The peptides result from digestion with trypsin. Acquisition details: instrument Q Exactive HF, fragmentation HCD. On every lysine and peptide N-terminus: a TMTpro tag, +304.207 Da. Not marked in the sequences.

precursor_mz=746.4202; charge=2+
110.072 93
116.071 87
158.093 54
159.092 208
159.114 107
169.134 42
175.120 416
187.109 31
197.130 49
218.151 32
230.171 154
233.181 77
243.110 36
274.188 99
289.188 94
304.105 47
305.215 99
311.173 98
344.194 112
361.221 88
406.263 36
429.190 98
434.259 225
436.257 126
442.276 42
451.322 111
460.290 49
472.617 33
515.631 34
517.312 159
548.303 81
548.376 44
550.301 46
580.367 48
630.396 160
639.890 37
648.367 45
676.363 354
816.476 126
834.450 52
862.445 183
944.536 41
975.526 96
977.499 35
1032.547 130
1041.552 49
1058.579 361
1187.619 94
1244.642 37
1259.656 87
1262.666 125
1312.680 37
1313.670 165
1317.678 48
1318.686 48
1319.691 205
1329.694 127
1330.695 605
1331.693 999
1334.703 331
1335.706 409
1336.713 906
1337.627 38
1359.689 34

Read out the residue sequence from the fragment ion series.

Charge 2+ and m/z 746.4202 put the neutral mass of the precursor at 1490.826 Da.

y series, C-terminal end first, starting from the mass of water plus a proton (19.018):
y1 175.120: +156.102 = R
y2 274.188: +99.068 = V
y3 361.221: +87.033 = S
y4 460.290: +99.069 = V
y5 517.312: +57.022 = G
y6 630.396: +113.084 = L/I
y7 816.476: +186.080 = W
y8 944.536: +128.060 = Q
y9 1058.579: +114.043 = N
Final y -> MH+: 433.25 = E with the terminal +304.21

b series (read from the N-terminus; start 1.007, a proton):
b1 434.259: +433.252 = E with the terminal +304.21
b2 548.303: +114.044 = N
b3 676.363: +128.060 = Q
b4 862.445: +186.082 = W
b5 975.526: +113.081 = L/I
b6 1032.547: +57.021 = G

Match: ENQWLGVSVR, calculated mass 1490.817 Da. The ladders do not distinguish L from I.

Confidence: very high, 99%
Identified fragments: 175.120 -> y1+; 1058.579 -> y9+; 676.363 -> b3+; 434.259 -> b1+; 159.092 -> imm. W; 862.445 -> b4+; 630.396 -> y6+; 517.312 -> y5+; 1032.547 -> b6+; 816.476 -> y7+; 344.194 -> y3-NH3+; 274.188 -> y2+; 305.215 -> cleaved tag; 429.190 -> internal NQW; 975.526 -> b5+; 361.221 -> y3+; 548.303 -> b2+; 158.093 -> y1-NH3+; 834.450 -> a4+; 1041.552 -> y9-NH3+; 460.290 -> y4+; 648.367 -> a3+; 442.276 -> y4-H2O+; 944.536 -> y8+; 406.263 -> a1+